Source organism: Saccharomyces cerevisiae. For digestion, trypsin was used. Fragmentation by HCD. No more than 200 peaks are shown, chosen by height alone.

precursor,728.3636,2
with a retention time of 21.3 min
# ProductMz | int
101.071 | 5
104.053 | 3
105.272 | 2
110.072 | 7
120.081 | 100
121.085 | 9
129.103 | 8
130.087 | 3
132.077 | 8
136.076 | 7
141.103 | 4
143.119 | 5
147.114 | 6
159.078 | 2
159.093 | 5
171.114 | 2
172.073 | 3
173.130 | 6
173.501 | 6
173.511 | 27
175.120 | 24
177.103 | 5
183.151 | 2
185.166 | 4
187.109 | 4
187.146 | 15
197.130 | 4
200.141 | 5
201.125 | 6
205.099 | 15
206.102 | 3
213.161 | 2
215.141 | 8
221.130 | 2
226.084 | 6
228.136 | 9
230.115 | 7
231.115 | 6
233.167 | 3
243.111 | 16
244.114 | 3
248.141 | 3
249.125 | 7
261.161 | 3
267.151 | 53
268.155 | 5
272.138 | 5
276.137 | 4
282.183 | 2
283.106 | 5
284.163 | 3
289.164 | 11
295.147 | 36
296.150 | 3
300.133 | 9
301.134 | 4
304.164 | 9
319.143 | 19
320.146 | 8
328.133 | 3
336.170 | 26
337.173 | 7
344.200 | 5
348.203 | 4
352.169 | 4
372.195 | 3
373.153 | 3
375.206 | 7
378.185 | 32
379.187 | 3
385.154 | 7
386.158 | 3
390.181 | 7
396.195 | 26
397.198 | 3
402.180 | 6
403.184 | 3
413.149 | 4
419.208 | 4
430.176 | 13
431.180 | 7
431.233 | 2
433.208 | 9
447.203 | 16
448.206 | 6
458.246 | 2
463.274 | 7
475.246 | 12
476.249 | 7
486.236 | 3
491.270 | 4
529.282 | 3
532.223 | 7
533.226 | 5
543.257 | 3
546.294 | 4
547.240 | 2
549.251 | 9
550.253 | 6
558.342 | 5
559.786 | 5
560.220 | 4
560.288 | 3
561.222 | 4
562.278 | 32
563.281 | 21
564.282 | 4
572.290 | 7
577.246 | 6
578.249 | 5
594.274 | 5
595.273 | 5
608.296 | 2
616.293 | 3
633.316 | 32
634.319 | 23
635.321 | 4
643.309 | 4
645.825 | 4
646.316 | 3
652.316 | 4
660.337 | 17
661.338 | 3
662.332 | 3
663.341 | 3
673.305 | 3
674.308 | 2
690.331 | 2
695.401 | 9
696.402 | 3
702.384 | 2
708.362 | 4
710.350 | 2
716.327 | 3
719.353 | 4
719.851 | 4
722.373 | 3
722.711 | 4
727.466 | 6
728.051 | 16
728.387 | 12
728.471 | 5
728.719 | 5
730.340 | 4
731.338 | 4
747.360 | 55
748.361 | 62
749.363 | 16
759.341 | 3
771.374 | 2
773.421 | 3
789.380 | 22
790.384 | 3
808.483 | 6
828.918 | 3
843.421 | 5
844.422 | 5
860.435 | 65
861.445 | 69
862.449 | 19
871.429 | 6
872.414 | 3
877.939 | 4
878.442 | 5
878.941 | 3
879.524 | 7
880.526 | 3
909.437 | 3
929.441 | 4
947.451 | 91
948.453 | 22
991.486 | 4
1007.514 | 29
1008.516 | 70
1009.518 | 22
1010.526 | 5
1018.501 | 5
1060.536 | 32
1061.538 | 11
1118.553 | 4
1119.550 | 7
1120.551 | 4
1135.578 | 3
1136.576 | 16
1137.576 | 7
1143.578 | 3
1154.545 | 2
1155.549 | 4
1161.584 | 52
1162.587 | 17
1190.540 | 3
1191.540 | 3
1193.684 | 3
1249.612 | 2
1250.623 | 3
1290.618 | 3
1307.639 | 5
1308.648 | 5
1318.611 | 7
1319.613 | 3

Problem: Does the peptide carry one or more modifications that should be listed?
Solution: Modifications to report: none.

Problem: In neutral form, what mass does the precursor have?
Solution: From (m/z − 1.00728) × 2 we get 1454.713 Da.

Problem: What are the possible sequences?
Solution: FFTLSAENIEER (prob. 99%)

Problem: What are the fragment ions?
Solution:
ion	m/z
Imm-F	120.081
Imm-F isotope	121.085
y1	175.120
a2	267.151
a2 isotope	268.155
b2	295.147
b2 isotope	296.150
y2	304.164
b3-H2O	378.185
b3-H2O isotope	379.187
b3	396.195
b3 isotope	397.198
y3	433.208
b4-H2O	491.270
y4	546.294
y10-H2O++	572.290
y5-NH3	643.309
y11-H2O++	645.825
y11-NH3++	646.316
y5	660.337
y5 isotope	661.338
p-H2O++	719.353
p-NH3++	719.851
y6-H2O	771.374
y6	789.380
y6 isotope	790.384
y8-H2O	929.441
y8	947.451
y8 isotope	948.453
y9	1060.536
y9 isotope	1061.538
y10-H2O	1143.578
y10	1161.584
y10 isotope	1162.587
y11	1308.648